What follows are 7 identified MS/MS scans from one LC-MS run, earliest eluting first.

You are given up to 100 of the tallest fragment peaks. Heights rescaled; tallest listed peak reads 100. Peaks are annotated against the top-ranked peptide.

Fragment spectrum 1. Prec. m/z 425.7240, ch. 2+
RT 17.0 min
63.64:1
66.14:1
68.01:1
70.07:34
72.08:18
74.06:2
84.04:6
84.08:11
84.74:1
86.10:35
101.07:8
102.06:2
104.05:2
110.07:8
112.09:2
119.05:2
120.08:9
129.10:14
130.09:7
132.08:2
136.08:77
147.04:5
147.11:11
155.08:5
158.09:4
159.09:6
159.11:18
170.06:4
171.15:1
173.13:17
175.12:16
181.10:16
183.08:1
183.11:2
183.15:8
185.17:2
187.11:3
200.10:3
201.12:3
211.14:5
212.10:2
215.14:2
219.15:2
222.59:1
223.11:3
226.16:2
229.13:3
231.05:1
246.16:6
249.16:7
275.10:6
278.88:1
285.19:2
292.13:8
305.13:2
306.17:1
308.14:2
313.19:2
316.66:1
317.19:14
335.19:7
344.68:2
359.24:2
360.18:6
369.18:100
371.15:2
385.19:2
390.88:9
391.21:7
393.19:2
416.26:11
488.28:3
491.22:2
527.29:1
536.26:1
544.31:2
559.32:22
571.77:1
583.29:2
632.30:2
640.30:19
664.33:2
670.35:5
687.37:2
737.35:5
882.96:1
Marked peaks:
- 136.08: Imm-Y
- 86.10: Imm-L/I
- 559.32: y5
- 175.12: y1
- 292.13: b2
- 101.07: Imm-Q
- 335.19: y6-H2O 2+
- 84.04: Imm-E-H2O
- 275.10: b2-NH3
- 246.16: y2
- 670.35: y6-NH3
- 158.09: y1-NH3
- 488.28: y4
- 229.13: y2-NH3
- 102.06: Imm-E
- 687.37: y6
- 359.24: y3
- 112.09: Imm-R-NH3
Interpretation: YQAELAR, near certain
Molecular formula: C37H59N11O12
Bond coverage: 6 of 6
Source protein: Caprin-1 dimerization domain-containing protein (PSYICH_LOCUS4704, A0A9P0G6I3)
Precursor neutral mass: 849.433 Da

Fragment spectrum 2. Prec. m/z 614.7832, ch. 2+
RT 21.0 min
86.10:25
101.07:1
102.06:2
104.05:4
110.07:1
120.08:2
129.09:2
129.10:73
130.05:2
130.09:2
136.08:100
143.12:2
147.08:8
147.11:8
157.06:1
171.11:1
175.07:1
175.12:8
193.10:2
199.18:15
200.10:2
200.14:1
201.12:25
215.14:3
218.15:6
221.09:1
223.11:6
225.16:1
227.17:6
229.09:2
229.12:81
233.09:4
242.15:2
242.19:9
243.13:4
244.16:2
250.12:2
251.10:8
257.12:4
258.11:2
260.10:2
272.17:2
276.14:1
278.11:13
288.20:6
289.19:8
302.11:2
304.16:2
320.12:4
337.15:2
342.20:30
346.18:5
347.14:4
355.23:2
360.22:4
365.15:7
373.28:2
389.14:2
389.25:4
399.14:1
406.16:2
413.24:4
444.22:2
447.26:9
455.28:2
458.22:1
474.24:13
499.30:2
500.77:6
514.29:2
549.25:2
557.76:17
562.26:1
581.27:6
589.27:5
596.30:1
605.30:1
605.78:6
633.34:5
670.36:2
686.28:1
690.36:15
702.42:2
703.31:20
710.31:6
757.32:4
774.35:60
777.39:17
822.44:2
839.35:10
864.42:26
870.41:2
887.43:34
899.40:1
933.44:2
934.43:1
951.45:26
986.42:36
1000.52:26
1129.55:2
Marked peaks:
- 136.08: Imm-Y
- 129.10: y1-H2O
- 864.42: y9
- 951.45: y10
- 201.12: y2-NH3
- 557.76: y11 2+
- 777.39: y8
- 690.36: y7
- 278.11: b3
- 447.26: y5
- 147.11: y1
- 289.19: y3
- 365.15: b4
- 218.15: y2
- 605.78: precursor-H2O 2+
- 633.34: y6
- 360.22: y4
- 347.14: b4-H2O
- 130.09: y1-NH3
- 260.10: b3-H2O
- 337.15: a4
- 549.25: y11-NH3 2+
- 250.12: a3
- 933.44: y10-H2O
- 934.43: y10-NH3
- 200.14: y2-H2O
Interpretation: GGYSSSGWSAAAK, near certain
Molecular formula: C53H77N15O19
Bond coverage: 11 of 12
Source protein: Acetyl-CoA carboxylase (PSYICH_LOCUS350, A0A9P0CJ11)
Precursor neutral mass: 1227.552 Da

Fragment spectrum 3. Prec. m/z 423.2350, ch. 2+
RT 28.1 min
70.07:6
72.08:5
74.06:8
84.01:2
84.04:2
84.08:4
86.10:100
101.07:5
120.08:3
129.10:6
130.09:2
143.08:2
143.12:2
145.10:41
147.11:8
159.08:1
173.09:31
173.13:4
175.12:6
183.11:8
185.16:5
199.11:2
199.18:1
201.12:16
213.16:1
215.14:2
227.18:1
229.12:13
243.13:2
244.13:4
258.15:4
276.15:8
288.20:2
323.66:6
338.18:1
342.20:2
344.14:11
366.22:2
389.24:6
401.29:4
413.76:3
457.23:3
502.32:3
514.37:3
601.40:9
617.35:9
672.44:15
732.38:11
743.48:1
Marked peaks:
- 86.10: Imm-L/I
- 201.12: a2
- 229.12: b2
- 732.38: y6
- 344.14: b3
- 617.35: y5
- 147.11: y1
- 276.15: y2
- 129.10: y1-H2O
- 389.24: y3
- 258.15: y2-H2O
- 84.08: Imm-K-NH3
- 457.23: b4
- 502.32: y4
- 130.09: y1-NH3
- 215.14: LE-CO internal
- 84.04: Imm-E-H2O
- 342.20: DLL internal
- 243.13: LE internal
- 227.18: LL internal
- 199.18: LL-CO internal
Interpretation: LDDLLEK, very likely
Molecular formula: C37H64N8O14
Bond coverage: 6 of 6
Precursor neutral mass: 844.455 Da

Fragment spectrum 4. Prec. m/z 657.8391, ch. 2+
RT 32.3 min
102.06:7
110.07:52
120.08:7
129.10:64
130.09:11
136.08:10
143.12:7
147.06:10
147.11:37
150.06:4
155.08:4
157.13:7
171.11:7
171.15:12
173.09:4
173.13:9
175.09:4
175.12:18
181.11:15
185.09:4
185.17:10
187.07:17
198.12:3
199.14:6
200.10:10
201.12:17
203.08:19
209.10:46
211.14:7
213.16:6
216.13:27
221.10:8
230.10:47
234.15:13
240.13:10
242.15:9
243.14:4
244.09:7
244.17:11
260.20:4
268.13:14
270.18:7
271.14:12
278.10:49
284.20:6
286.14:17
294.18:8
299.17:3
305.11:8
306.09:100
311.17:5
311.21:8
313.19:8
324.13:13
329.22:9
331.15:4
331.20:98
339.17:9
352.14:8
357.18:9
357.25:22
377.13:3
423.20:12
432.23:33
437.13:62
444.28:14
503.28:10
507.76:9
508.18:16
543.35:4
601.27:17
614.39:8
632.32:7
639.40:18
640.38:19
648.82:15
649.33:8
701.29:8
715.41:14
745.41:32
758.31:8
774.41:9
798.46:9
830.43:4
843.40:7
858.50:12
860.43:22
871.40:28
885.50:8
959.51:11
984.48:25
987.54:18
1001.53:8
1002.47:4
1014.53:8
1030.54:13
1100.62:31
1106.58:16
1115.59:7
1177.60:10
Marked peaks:
- 331.20: y3
- 129.10: y1-H2O
- 110.07: Imm-H
- 209.10: b2
- 147.11: y1
- 871.40: b8
- 216.13: y2-H2O
- 984.48: b9
- 286.14: ADV internal
- 1106.58: y10
- 181.11: a2
- 444.28: y4
- 234.15: y2
- 324.13: b3
- 423.20: b4
- 130.09: y1-NH3
- 136.08: Imm-Y
- 1177.60: y11
- 649.33: precursor-NH3 2+
- 614.39: y6
- 758.31: b7
- 701.29: b6
- 313.19: y3-H2O
- 843.40: a8
- 284.20: GLL internal
Interpretation: HADVYDGLLPSK, near certain
Molecular formula: C59H91N15O19
Bond coverage: 10 of 11
Source protein: CRAL-TRIO domain-containing protein (PSYICH_LOCUS7329, A0A9P0CSR6)
Precursor neutral mass: 1313.664 Da

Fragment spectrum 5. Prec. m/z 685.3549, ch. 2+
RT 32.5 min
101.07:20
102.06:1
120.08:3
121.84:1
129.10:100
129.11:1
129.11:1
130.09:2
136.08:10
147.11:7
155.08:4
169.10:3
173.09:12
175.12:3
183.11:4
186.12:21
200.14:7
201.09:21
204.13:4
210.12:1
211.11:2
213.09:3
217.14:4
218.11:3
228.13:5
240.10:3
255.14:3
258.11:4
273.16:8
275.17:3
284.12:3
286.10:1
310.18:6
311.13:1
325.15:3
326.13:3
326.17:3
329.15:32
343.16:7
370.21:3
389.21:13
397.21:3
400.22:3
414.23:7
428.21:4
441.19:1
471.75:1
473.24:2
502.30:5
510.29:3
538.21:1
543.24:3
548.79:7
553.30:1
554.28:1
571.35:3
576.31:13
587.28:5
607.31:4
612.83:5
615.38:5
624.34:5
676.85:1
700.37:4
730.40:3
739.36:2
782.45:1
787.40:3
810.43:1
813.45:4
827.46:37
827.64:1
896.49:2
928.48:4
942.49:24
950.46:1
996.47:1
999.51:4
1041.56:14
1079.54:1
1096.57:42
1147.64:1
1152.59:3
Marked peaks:
- 129.10: y1-H2O
- 827.46: y8
- 329.15: b3
- 942.49: y9
- 186.12: y2-H2O
- 201.09: b2
- 101.07: Imm-Q
- 1041.56: y10
- 389.21: y4
- 576.31: y11-H2O 2+
- 173.09: a2
- 414.23: y8 2+
- 343.16: QVD internal
- 147.11: y1
- 624.34: PDLINA internal
- 615.38: y6
- 502.30: y5
- 428.21: b4
- 204.13: y2
- 326.17: PDL internal
- 275.17: y3
- 1152.59: y11-NH3
- 730.40: y7
- 400.22: a4
- 543.24: b5
- 130.09: y1-NH3
- 102.06: Imm-E
- 553.30: PDLIN internal
- 471.75: y9 2+
- 311.13: b3-H2O
- 810.43: y8-NH3
Interpretation: AEQVDPDLINAGK, near certain
Molecular formula: C58H96N16O22
Bond coverage: 11 of 12
Source protein: Succinyl-CoA:3-ketoacid-coenzyme A transferase (PSYICH_LOCUS3813, A0A9P0G913)
Precursor neutral mass: 1368.695 Da

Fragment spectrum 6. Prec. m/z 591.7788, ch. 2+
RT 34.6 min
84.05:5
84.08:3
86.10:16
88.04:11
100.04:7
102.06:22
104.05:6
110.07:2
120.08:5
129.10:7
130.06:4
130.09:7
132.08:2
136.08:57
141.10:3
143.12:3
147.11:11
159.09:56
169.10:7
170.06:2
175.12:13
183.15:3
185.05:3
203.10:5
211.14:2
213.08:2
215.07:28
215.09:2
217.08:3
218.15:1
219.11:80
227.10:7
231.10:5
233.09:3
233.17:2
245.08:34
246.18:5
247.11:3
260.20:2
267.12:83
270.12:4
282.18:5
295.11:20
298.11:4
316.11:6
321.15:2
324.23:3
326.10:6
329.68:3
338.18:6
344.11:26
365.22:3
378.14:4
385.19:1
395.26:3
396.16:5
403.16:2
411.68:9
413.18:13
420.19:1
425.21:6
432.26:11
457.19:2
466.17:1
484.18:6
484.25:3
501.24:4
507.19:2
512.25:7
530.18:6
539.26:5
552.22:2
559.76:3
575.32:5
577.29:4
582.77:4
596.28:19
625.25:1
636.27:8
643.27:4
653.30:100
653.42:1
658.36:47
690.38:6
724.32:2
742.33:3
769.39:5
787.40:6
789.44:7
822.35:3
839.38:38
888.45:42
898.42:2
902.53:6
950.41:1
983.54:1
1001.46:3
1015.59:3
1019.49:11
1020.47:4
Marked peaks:
- 267.12: a2
- 136.08: Imm-Y
- 159.09: Imm-W
- 658.36: y5
- 888.45: y7
- 102.06: Imm-E
- 295.11: b2
- 413.18: PEW internal
- 147.11: y1
- 1019.49: y8
- 432.26: y3
- 512.25: PEWV internal
- 129.10: y1-H2O
- 130.09: y1-NH3
- 787.40: y6
- 104.05: Imm-M
- 84.05: Imm-E-H2O
- 769.39: y6-H2O
- 246.18: y2
- 396.16: b3
- 501.24: y8-H2O 2+
- 378.14: b3-H2O
- 84.08: Imm-K-NH3
- 329.68: y5 2+
- 457.19: TEPE internal
- 507.19: b4-H2O
Interpretation: YMTEPEWVK, near certain
Molecular formula: C55H79N11O16S
Bond coverage: 7 of 8
Source protein: Uncharacterized protein (PSYICH_LOCUS13462, A0A9P0GL72)
Precursor neutral mass: 1181.543 Da

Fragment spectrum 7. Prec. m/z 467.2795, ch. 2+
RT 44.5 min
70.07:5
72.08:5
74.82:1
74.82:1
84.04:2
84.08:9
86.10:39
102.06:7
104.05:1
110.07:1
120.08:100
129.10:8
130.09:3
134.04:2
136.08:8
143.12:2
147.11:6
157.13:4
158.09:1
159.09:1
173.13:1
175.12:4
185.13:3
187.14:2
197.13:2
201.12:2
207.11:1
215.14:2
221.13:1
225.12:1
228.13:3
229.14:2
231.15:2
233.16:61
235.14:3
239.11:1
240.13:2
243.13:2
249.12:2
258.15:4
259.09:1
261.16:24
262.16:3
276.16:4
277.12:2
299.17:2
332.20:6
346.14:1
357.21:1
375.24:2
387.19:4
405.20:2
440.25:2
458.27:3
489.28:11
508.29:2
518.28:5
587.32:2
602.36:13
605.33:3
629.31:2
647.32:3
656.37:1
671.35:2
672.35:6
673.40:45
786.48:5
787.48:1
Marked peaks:
- 120.08: Imm-F
- 233.16: a2
- 673.40: y6
- 86.10: Imm-L/I
- 261.16: b2
- 602.36: y5
- 489.28: y4
- 332.20: b3
- 786.48: y7
- 157.13: LA-CO internal
- 175.12: y1
- 185.13: LA internal
- 228.13: LN internal
- 299.17: ALN internal
- 375.24: y3
- 201.12: LS internal
- 158.09: y1-NH3
- 656.37: y6-NH3
- 173.13: LS-CO internal
Interpretation: FLALNLSR, near certain
Molecular formula: C43H72N12O11
Bond coverage: 6 of 7
Source protein: Ubiquitin-like modifier-activating enzyme ATG7 (PSYICH_LOCUS1482, A0A9P0G7F2)
Precursor neutral mass: 932.544 Da

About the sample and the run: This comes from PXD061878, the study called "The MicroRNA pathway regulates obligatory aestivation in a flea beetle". This one is from Psylliodes chrysocephalus. Sample conditions: material: whole body, adult females (pool of 4). Protein digestion was performed with trypsin. Instrument used: Q Exactive. Fragmentation used: HCD.